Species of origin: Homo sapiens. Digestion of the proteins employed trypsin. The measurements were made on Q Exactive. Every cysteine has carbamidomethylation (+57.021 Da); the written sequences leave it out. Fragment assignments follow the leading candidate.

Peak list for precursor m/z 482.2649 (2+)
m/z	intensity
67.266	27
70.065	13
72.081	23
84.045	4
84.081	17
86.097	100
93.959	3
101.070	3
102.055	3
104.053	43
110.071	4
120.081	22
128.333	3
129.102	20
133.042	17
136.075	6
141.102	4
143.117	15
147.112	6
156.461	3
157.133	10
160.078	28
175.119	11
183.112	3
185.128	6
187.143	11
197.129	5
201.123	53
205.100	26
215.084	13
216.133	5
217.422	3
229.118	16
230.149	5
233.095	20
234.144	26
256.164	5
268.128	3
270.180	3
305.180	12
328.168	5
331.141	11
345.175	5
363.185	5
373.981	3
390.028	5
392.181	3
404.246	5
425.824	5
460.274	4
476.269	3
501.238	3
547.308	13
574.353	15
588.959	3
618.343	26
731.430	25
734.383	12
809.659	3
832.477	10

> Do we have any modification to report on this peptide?
Nope.

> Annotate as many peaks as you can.
147.112  y1 +K
234.144  y2 +S
363.185  y3 +E
476.269  y4 +L
547.308  y5 +A
618.343  y6 +A
731.430  y7 +I
832.477  y8 +T
233.095  b2 +MT
129.102  y1-18
216.133  y2-18
345.175  y3-18
215.084  b2-18
328.168  b3-18
205.100  a2
157.133  IA-28 internal
185.128  IA internal
256.164  IAA internal
84.045  E-18 immonium
84.081  K-17 immonium
86.097  L/I immonium
102.055  E immonium
104.053  M immonium

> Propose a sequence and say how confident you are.
MTIAALESK, secure, 99%

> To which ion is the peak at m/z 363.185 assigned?
m/z 363.185, ion y3, the last 3 residues (ESK), charge 1+.

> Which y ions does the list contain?
y1, y2, y3, y4, y5, y6, y7 and y8.